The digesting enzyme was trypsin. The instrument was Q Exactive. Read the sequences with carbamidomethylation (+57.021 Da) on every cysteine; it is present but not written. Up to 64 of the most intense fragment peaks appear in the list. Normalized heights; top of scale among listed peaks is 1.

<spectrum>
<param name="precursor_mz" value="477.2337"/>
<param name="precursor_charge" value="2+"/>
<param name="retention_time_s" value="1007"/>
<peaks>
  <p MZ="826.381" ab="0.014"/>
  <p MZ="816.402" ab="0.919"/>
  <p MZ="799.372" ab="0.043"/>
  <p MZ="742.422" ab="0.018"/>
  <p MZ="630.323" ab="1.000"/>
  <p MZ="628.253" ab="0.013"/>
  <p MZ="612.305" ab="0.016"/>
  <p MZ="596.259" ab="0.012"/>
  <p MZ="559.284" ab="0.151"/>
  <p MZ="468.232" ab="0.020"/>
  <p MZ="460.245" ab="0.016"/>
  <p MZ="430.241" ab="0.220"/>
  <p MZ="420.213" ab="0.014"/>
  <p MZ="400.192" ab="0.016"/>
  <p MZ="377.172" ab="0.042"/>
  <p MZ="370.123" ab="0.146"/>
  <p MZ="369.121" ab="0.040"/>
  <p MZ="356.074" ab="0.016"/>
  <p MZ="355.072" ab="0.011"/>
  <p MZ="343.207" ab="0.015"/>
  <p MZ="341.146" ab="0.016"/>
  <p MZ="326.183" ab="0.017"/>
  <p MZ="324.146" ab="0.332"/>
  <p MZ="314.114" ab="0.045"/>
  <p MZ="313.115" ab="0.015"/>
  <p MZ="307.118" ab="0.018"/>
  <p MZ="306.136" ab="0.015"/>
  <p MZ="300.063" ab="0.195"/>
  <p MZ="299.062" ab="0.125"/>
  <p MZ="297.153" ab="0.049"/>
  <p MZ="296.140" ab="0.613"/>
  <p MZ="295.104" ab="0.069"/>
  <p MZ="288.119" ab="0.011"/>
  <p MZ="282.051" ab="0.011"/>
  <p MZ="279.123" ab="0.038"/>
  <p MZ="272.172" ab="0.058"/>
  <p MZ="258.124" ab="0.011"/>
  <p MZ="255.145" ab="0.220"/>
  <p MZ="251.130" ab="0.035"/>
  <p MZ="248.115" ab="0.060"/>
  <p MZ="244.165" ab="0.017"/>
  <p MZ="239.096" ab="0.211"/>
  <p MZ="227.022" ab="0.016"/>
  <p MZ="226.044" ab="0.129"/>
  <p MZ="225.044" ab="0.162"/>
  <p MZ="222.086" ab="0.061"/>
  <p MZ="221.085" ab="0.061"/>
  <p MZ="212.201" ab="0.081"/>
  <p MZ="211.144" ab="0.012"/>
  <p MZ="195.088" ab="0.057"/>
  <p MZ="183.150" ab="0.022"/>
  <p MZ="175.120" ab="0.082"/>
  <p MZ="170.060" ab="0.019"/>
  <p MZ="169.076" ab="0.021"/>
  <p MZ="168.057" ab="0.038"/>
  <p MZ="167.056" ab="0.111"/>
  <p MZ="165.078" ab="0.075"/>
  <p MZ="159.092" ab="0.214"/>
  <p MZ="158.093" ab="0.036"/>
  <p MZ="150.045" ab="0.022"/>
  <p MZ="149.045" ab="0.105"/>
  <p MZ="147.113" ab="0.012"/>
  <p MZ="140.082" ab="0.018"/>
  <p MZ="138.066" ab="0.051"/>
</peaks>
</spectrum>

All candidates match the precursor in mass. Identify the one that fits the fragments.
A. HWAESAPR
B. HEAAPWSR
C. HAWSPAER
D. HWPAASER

A = HWAESAPR.

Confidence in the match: 0.99
Annotation: 630.323 = y6; 816.402 = y7; 324.146 = b2; 255.145 = y2-NH3; 430.241 = y4; 159.092 = imm. W; 559.284 = y5; 175.120 = y1; 272.172 = y2; 799.372 = y7-NH3; 377.172 = b3-H2O; 158.093 = y1-NH3; 468.232 = prec-H2O(2+); 326.183 = y3-NH3; 612.305 = y6-H2O; 400.192 = y7-NH3(2+); 343.207 = y3; 306.136 = b5(2+); 258.124 = int WA; 288.119 = int AES